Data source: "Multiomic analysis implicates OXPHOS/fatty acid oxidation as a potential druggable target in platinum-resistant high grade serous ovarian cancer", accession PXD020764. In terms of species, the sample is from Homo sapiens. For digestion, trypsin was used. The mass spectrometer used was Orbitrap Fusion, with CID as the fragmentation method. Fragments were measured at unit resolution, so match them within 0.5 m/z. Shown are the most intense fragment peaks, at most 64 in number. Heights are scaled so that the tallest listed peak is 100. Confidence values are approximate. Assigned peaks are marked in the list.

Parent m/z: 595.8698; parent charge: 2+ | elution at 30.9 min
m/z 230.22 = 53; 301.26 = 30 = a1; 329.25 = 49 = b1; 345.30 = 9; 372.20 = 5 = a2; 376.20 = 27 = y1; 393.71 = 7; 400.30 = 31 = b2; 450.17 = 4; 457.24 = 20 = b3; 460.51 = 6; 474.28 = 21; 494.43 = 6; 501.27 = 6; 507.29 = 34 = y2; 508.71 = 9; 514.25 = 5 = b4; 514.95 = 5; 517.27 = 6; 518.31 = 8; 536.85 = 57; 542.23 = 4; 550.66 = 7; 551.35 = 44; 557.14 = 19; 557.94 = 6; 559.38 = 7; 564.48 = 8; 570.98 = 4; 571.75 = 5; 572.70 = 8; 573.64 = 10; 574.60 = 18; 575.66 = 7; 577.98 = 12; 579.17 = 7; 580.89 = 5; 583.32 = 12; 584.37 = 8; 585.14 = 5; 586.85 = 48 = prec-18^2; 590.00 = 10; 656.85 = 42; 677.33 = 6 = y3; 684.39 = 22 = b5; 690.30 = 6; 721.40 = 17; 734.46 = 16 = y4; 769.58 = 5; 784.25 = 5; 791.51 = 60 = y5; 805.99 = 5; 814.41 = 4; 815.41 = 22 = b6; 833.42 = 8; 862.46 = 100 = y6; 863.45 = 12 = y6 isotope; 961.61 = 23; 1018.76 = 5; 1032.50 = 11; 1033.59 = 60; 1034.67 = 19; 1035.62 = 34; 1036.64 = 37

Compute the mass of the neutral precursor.
Taking the proton mass 1.00728 off the m/z and then multiplying by 2 gives 1189.725 Da.

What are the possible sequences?
[+229.1629]-VAGGK[+42.0106]MK[+229.1629], 0.99

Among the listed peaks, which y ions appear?
y1, y2, y3, y4, y5 and y6.